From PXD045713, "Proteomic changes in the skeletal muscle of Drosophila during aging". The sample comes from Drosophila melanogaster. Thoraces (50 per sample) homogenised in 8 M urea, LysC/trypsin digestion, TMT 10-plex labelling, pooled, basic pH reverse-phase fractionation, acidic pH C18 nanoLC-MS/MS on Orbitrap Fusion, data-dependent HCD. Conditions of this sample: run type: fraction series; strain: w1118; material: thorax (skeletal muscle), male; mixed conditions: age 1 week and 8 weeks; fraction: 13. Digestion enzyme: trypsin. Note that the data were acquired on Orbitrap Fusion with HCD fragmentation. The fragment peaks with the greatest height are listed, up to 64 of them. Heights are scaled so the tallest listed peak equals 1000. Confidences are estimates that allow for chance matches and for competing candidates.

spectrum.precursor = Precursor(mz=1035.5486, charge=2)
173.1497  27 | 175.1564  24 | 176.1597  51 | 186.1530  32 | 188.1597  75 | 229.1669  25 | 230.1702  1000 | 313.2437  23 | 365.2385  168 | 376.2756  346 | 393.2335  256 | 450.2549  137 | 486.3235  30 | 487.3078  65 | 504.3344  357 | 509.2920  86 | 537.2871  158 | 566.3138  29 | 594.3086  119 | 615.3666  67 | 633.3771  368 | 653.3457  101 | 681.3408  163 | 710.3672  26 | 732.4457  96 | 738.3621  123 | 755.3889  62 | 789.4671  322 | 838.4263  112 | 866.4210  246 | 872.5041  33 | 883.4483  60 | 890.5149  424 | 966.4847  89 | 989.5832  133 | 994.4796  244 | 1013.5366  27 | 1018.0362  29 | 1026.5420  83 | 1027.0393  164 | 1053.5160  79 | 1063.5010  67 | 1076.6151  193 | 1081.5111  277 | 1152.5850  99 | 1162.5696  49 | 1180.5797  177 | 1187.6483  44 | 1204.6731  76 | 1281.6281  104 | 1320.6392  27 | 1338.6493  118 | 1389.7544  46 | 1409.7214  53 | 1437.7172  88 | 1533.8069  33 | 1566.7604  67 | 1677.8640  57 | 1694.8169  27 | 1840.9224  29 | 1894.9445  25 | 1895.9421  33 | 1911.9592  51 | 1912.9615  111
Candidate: [TMT6plex]-YGSGSGQQSVTGVEQK[TMT6plex]
Reliability: 99%
Modifications: a TMT 6/10/11-plex tag on the N-terminus and a TMT 6/10/11-plex tag on K16
Elemental formula: C82[13C]8H146N22[15N]2O31
Mass error: +1.5 ppm
Intensity explained: 91%
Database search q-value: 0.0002
Protein: GH21273p (BEST:LD29996, Q9VNA3)
Organism: Drosophila melanogaster
Observed mass: 2069.083 Da
Ion assignments: 376.2756 [y1]; 504.3344 [y2]; 633.3771 [y3]; 732.4457 [y4]; 789.4671 [y5]; 890.5149 [y6]; 989.5832 [y7]; 1076.6151 [y8]; 1204.6731 [y9]; 1389.7544 [y11]; 1533.8069 [y13]; 1677.8640 [y15]; 393.2335 [b1]; 450.2549 [b2]; 537.2871 [b3]; 594.3086 [b4]; 681.3408 [b5]; 738.3621 [b6]; 866.4210 [b7]; 994.4796 [b8]; 1081.5111 [b9]; 1180.5797 [b10]; 1281.6281 [b11]; 1338.6493 [b12]; 1437.7172 [b13]; 1566.7604 [b14]; 1694.8169 [b15]; 486.3235 [y2-H2O]; 487.3078 [y2-NH3]; 615.3666 [y3-H2O]; 872.5041 [y6-H2O]; 1187.6483 [y9-NH3]; 1063.5010 [b9-H2O]; 1162.5696 [b10-H2O]; 1320.6392 [b12-H2O]; 365.2385 [a1]; 509.2920 [a3]; 566.3138 [a4]; 653.3457 [a5]; 710.3672 [a6]; 838.4263 [a7]; 966.4847 [a8]; 1053.5160 [a9]; 1152.5850 [a10]; 1409.7214 [a13]; 1026.5420 [parent-H2O++]; 1027.0393 [parent-NH3++]; 230.1702 [cleaved tag]